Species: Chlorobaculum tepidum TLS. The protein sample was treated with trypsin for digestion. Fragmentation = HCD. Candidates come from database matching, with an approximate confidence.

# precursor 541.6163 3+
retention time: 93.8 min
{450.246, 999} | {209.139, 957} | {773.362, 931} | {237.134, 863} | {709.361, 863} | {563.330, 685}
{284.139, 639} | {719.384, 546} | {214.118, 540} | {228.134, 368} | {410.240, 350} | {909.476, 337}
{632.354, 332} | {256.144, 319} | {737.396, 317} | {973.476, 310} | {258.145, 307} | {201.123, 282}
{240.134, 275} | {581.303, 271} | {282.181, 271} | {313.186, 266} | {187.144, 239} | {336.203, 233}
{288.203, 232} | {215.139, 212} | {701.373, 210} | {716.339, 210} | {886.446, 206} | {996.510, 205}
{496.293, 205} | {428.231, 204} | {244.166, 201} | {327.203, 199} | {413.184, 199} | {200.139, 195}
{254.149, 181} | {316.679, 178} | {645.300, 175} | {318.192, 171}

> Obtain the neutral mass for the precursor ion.
1621.827 Da, where the mass equals 3 times (m/z − 1.00728).

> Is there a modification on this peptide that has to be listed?
Yes: oxidation on M12.

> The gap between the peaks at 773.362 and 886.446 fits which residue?
Peak-to-peak difference 113.084; matches leucine or isoleucine (L/I), residue mass 113.084.

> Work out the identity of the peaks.
645.300 (y5+); 716.339 (y6+); 773.362 (y7+); 886.446 (y8+); 973.476 (y9+); 237.134 (b2+); 336.203 (b3+); 450.246 (b4+); 563.330 (b5+); 737.396 (b7+); 581.303 (y5-CH4SO+); 709.361 (y7-CH4SO+); 909.476 (y9-CH4SO+); 996.510 (y10-CH4SO+); 318.192 (b3-H2O+); 632.354 (b6-H2O+); 316.679 (b6-H2O++); 719.384 (b7-H2O+); 209.139 (a2+); 200.139 (internal NL-CO); 201.123 (internal LS); 214.118 (internal VN); 228.134 (internal NL); 240.134 (internal SIG-H2O); 258.145 (internal SIG); 313.186 (internal VVN); 327.203 (internal VNL)

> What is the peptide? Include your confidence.
#1 HVVNLSSIGAHM(ox)VDK, near certain, 99%

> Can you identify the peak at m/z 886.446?
The signal at m/z 886.446 corresponds to y8+, namely the last 8 residues (IGAHMVDK), charge 1+.

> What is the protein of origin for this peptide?
NmrA-like domain-containing protein (CT1084, Q8KDG6), residues 103 to 117.

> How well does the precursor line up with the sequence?
The m/z calculates to 541.6155, so the error is +1.5 ppm.

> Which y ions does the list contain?
y5, y6, y7, y8 and y9.